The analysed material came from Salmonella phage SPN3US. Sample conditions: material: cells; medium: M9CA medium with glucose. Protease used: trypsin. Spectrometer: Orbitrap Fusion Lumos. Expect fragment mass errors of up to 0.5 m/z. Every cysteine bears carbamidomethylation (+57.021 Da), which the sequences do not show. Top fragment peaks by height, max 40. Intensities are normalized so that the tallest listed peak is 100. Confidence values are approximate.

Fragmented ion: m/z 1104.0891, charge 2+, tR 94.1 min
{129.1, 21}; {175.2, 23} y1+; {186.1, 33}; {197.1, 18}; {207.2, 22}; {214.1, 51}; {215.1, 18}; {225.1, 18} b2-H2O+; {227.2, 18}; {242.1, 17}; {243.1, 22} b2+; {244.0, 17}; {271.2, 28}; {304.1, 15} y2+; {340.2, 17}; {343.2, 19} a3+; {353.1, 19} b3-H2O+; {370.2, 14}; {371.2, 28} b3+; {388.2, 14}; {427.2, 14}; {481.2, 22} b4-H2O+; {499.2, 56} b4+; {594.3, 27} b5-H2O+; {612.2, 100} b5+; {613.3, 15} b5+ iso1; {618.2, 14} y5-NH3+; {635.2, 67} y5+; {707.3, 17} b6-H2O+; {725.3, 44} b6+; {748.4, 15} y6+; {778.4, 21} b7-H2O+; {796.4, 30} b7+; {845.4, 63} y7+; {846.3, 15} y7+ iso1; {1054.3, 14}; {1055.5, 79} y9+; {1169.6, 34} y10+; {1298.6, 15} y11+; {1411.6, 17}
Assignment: [+42.0106]-EAQQLLALENPLPLPAYER
Certainty: 0.85
Alternative assignments: -
Mods: acetylation on the N-terminus
Elemental formula: C100H159N25O31
Precursor error: +0.1 ppm
Share of listed intensity explained: 70%
Bonds covered: 14 of 18
Order not fixed by the main ion series: E1-A2, P11-L12, P15-Y17